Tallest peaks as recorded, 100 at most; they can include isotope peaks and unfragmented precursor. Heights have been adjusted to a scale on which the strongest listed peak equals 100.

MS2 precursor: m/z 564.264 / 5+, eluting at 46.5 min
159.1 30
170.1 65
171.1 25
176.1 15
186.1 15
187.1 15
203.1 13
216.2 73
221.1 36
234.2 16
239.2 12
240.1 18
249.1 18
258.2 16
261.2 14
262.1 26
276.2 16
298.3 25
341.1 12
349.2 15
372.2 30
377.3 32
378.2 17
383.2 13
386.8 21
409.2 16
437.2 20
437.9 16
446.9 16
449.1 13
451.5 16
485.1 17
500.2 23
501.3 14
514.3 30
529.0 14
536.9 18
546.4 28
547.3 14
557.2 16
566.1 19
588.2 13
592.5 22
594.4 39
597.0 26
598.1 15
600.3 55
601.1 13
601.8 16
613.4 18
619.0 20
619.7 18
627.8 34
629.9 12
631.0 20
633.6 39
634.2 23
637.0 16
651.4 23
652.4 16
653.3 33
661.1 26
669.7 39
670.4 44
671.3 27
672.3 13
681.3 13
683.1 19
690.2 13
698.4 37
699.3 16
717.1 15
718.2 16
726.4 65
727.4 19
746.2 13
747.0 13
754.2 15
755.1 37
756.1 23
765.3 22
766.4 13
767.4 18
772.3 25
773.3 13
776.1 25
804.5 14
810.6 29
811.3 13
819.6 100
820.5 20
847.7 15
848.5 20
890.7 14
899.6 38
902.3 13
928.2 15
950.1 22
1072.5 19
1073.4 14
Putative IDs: {"[Carbamidomethyl]-WQQGNTFTC[Carbamidomethyl]SVLHEGLHNHHTEK": "moderate, 75%", "other": "very weak, 25%"}
Annotation: Imm-W = 159.1; a1 = 216.2; y2 = 276.2; b2 = 372.2; y3 = 377.3; b3 = 500.2; y4 = 514.3; b4 = 557.2; y15^3 = 600.3; y5 = 651.4; b5-H2O = 653.3; y11^2 = 669.7; y12^2 = 726.4; y6 = 765.3; y6+i = 766.4; b6 = 772.3; b6+i = 773.3; y13^2 = 776.1; y14^2 = 819.6; y15^2 = 899.6; y9 = 1072.5; y9+i = 1073.4

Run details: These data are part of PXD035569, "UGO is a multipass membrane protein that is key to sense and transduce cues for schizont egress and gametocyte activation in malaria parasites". In terms of species, the sample is from Plasmodium berghei ANKA. Sample details: strain: ANKA; material: purified gametocytes; extract: co-immunoprecipitation, on-bead trypsin digest. Protease for the digest: trypsin. Analysis was carried out on Orbitrap Fusion Lumos. The fragment scans are low resolution (about ±0.5 m/z).